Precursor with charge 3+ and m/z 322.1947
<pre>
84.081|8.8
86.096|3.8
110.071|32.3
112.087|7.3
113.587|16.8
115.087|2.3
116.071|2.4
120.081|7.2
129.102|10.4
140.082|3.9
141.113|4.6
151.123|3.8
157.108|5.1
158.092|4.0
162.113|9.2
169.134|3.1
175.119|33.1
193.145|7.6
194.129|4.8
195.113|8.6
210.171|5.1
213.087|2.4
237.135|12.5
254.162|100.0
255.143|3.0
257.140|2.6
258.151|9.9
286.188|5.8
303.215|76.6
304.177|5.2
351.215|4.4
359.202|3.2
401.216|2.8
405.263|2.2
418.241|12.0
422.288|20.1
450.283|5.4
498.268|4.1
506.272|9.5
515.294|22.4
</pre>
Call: RPPVPDKR
Posterior probability: 99%
PTMs: none
Elemental formula: C42H73N15O11
Calculated monoisotopic mass: 963.5614 Da
Intensity explained: 71%
Cleavages seen: 6 of 7
From protein: K Homology domain-containing protein (TGME49_241170, S8FAG1)
Position in protein: 899-906
Taxon: Toxoplasma gondii
Observed mass: 963.562 Da
Order not fixed by the main ion series: R1-P2
Annotation: [(175.12, "y1+ +R"), (303.22, "y2+ +K"), (418.24, "y3+ +D"), (515.29, "y4+ +P"), (258.15, "y4++"), (254.16, "b2+ +RP"), (351.22, "b3+ +P"), (450.28, "b4+ +V"), (157.11, "y1-H2O+"), (158.09, "y1-NH3+"), (286.19, "y2-NH3+"), (401.22, "y3-NH3+"), (498.27, "y4-NH3+"), (237.14, "b2-NH3+"), (422.29, "a4+"), (195.11, "internal PP"), (213.09, "internal PD"), (84.08, "imm. K-NH3"), (112.09, "imm. R-NH3")]

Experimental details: Organism(s): Toxoplasma gondii ME49. Experimental condition: strain: ME49; extract: in-gel tryptic digest. The peptides come from proteins digested with trypsin. For these measurements the instrument was Orbitrap Eclipse.